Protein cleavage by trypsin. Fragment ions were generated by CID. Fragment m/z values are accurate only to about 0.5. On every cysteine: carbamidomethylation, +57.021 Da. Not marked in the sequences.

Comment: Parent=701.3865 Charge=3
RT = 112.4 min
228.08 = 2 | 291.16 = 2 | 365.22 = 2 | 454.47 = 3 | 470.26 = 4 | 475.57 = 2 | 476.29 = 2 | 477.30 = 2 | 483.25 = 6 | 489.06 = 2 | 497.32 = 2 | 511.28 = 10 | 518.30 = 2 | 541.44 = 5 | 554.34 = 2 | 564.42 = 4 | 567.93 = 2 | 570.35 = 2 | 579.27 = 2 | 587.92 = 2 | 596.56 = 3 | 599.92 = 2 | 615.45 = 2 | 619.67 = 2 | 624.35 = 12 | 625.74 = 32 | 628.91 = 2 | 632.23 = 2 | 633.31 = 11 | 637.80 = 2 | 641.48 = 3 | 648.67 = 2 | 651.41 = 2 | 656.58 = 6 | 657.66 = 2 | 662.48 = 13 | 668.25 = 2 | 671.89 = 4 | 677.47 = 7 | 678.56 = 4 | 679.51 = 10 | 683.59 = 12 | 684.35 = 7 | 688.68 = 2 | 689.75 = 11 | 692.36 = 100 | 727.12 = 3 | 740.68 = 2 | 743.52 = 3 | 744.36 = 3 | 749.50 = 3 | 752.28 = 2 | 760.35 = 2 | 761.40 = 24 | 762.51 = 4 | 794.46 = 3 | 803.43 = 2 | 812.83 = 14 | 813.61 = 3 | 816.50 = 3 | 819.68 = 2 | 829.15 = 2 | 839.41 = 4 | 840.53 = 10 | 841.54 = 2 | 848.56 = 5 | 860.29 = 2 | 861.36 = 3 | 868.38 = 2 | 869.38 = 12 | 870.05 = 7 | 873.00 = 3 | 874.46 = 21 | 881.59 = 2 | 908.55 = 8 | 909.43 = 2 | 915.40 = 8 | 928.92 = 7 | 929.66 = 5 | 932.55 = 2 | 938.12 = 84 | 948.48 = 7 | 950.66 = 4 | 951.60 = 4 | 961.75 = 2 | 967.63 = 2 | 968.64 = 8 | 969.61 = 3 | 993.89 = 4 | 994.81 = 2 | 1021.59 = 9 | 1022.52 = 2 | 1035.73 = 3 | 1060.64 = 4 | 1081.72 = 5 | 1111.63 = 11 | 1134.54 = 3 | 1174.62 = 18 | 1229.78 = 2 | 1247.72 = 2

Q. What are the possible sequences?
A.
  VQHLTAEEIIQYISDAK[+8.0142]K[+8.0142] - high

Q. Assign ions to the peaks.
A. b(3) = 365.22; b(9)++ = 511.28; y(9)++ = 541.44; y(5) = 564.42; y(16)+++ = 625.74; b(6)-NH3 = 633.31; y(11)++ = 662.48; y(6) = 677.47; y(6) isotope = 678.56; y(12)++ = 727.12; b(7)-H2O = 761.40; y(14)++ = 812.83; y(7) = 840.53; y(7) isotope = 841.54; y(15)++ = 869.38; b(8) = 908.55; b(8) isotope = 909.43; y(16)++ = 938.12; y(8)-H2O = 950.66; y(8)-NH3 = 951.60; y(8) = 968.64; y(8) isotope = 969.61; b(9) = 1021.59; b(9) isotope = 1022.52; y(9) = 1081.72

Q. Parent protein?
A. 2,3,4,5-tetrahydropyridine-2,6-dicarboxylate N-acetyltransferase (dapH, A6QGU8), residues 2 to 19.

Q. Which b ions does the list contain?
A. b3, b8 and b9.

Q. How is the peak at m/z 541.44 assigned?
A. m/z 541.44 is assigned as y(9)++, that is, the last 9 residues (IQYISDAKK), charge 2+.

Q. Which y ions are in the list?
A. y5, y6, y7, y8, y9, y11, y12, y14, y15 and y16.